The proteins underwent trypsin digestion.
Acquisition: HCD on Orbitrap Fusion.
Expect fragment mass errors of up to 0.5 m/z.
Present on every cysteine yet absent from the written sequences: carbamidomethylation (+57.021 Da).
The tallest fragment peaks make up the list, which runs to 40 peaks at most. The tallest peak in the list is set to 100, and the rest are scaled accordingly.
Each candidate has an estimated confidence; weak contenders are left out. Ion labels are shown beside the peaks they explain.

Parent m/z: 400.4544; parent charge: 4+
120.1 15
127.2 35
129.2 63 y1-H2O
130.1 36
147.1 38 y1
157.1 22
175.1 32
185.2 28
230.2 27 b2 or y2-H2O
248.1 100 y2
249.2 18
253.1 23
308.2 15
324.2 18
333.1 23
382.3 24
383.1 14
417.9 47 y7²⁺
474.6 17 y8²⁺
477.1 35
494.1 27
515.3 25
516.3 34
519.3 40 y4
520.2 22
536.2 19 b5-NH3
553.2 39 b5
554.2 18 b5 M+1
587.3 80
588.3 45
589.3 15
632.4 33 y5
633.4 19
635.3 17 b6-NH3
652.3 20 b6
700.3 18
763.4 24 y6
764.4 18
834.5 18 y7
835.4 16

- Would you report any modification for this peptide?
  No, nothing to report.

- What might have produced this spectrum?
  * NDHADVLAMIRDTK - 99%

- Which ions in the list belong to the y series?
  y1, y2, y4, y5, y6, y7 and y8.

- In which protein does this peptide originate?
  ATP synthase subunit alpha (atpA, A0A147HS48, Sphingomonas sanguinis), residues 474 to 487.